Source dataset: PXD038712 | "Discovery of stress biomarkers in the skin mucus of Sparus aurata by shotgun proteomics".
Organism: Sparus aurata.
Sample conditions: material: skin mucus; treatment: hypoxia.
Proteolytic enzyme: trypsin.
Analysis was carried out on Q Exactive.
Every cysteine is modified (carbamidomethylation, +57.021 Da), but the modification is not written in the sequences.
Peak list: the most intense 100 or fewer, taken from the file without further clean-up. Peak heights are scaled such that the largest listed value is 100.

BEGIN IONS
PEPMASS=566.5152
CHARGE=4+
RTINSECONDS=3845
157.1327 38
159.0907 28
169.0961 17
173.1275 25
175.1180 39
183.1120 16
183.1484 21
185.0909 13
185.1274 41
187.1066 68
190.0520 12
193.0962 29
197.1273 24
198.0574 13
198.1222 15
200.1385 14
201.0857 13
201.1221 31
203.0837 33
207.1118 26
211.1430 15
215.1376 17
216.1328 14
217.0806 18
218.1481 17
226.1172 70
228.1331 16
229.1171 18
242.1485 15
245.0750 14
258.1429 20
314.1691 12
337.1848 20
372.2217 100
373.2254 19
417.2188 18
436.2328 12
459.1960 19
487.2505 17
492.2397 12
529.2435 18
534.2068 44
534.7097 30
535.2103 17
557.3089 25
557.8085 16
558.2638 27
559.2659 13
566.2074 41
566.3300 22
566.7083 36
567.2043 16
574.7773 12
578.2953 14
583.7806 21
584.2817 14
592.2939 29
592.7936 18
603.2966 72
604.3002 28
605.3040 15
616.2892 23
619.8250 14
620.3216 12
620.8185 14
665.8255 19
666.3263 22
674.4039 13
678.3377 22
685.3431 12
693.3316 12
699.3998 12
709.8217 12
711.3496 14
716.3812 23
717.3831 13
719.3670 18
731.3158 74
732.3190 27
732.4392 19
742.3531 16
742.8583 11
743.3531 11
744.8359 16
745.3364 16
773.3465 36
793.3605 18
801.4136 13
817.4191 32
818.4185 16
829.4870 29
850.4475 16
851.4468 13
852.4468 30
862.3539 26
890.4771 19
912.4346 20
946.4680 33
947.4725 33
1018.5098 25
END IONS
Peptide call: SSFHVKPQNSAFAMDEDPQK 90%
Modified residues: none
Formula: C98H147N27O33S
Explained intensity: 21%
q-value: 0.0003
From protein: Zinc finger CCHC domain-containing protein 8 (ZCCHC8, A0A671VNI8)
Protein positions: 125-144
Order not shown by the fragments: S1-H4, K6-A11, P18-K20
Fragment matches:
y2-NH3+: 258.1429
y3+: 372.2217
y3+ isotope: 373.2254
b4+: 459.1960
y4+: 487.2505
b5+: 558.2638
b5+ isotope: 559.2659
b11-NH3++: 583.7806
b11-NH3++ isotope: 584.2817
b11++: 592.2939
b11++ isotope: 592.7936
y5+: 616.2892
b12++: 665.8255
b12++ isotope: 666.3263
y6+: 731.3158
y6+ isotope: 732.3190
y7+: 862.3539